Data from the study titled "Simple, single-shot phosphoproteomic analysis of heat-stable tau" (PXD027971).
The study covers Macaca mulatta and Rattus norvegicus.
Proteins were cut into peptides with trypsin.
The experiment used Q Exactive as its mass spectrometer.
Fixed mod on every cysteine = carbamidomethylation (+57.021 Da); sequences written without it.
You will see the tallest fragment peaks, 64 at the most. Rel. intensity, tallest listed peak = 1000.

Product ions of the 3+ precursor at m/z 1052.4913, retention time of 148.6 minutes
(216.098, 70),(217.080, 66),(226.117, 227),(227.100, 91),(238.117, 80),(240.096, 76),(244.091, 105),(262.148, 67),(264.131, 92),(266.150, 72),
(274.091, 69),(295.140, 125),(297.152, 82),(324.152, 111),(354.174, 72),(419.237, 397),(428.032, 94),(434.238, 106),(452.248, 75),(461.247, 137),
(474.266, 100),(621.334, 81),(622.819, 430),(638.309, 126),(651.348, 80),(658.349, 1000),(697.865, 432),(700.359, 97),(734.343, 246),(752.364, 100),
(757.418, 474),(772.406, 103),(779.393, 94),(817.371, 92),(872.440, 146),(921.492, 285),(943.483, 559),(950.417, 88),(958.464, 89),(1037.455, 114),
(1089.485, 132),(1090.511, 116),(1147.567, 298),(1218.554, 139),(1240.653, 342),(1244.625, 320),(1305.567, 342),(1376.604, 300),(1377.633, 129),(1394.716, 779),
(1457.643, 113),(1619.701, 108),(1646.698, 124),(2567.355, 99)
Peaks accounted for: none
Best hit: no peptide assigned
Neutral mass: 3154.452 Da